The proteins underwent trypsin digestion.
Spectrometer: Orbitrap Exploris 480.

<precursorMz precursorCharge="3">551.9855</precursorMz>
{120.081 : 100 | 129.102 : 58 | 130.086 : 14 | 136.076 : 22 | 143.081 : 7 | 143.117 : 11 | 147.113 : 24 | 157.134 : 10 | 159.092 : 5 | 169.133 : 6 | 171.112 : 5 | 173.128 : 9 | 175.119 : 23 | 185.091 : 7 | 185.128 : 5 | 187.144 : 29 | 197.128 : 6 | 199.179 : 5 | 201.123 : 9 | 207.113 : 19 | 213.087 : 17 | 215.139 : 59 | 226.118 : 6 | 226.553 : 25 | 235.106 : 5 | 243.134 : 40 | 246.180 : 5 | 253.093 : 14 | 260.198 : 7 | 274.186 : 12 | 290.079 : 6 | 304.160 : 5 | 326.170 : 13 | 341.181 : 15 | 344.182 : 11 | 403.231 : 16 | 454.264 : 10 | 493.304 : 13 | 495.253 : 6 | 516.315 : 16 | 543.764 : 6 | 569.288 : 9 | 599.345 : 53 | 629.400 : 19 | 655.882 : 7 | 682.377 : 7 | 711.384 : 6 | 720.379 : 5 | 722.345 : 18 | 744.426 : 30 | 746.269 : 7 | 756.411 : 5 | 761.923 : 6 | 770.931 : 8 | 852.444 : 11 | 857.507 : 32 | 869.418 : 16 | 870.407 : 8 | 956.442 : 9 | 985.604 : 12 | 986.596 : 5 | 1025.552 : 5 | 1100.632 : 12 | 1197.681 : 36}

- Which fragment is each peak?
  215.139 -> a2; 599.345 -> y10++; 243.134 -> b2; 1197.681 -> y10; 857.507 -> y7; 744.426 -> y6; 175.119 -> y1; 629.400 -> y5; 213.087 -> internal PD; 516.315 -> y4; 403.231 -> y3; 341.181 -> internal PDK; 326.170 -> b3-H2O; 493.304 -> y8++; 985.604 -> y8; 1100.632 -> y9; 344.182 -> b3; 454.264 -> internal LPDK; 770.931 -> y13++; 655.882 -> y11++; 682.377 -> internal PDKLDI; 185.091 -> internal PD-CO; 761.923 -> y13-H2O++; 304.160 -> y2; 1025.552 -> b9

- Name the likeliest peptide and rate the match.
  IETLPDKLDILVER
Certainty: 99%